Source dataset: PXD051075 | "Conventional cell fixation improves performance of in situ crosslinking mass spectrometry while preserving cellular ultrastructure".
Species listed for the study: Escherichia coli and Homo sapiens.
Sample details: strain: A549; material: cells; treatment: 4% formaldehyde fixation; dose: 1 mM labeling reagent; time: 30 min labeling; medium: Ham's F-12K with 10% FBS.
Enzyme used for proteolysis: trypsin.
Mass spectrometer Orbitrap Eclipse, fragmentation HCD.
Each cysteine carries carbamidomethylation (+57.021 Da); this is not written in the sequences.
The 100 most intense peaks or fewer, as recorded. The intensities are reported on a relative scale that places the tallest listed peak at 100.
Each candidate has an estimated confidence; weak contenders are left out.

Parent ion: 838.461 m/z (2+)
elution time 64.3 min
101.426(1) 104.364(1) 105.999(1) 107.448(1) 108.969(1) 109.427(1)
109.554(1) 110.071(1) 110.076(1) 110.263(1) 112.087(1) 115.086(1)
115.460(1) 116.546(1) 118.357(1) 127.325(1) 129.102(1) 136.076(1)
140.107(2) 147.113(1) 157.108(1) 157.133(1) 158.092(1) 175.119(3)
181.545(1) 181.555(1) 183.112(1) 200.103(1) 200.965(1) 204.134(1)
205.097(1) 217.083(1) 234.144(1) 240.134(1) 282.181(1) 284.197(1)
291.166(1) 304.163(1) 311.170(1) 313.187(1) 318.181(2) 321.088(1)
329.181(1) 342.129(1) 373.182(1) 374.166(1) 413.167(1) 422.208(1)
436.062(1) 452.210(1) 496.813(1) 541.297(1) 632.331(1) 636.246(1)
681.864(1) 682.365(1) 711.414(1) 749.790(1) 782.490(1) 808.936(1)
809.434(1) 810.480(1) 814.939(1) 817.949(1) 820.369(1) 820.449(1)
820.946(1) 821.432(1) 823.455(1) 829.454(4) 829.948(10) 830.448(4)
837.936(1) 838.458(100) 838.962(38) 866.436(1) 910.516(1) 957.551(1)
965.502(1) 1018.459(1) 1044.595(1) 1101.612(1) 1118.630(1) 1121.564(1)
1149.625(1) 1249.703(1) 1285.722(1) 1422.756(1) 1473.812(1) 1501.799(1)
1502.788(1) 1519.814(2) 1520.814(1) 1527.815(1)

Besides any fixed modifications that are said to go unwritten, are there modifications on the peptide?
Yes, it is modified: propionylation on K6 and propionylation on K11.

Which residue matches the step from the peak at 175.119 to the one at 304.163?
Observed 129.044, residue mass 129.043, matched to glutamate (E).

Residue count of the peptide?
It has 14 residues.

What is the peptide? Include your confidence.
RPSSVK(prop)VFSGK(prop)SER (very likely)

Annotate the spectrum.
838.458 parent²⁺, 838.962 parent²⁺+i, 829.948 parent-NH3²⁺, 829.454 parent-H2O²⁺, 830.448 parent-NH3²⁺+i, 175.119 y1, 1519.814 y13, 1501.799 b13, 157.108 y1-H2O, 965.502 y8, 957.551 b8, 866.436 y7, 374.166 y3-NH3, 1101.612 b10, 1285.722 b11, 1520.814 y13+i, 1044.595 b9, 1149.625 y9, 782.490 a7, 632.331 y5, 711.414 b6, 158.092 y1-NH3, 1422.756 y12, 810.480 b7, 1473.812 a13, 329.181 int. SGK(prop), 311.170 int. SGK(prop)-H2O, 373.182 y3-H2O, 112.087 imm(R-NH3), 217.083 int. SE, 284.197 int. VK(prop), 304.163 y2

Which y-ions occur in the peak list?
y1, y2, y5, y7, y8, y9, y12 and y13.

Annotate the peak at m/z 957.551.
m/z 957.551 represents b8, namely the first 8 residues (RPSSVKVF), charge 1+.

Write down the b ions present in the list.
b6, b7, b8, b9, b10, b11 and b13.

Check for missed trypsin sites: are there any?
The peptide contains none.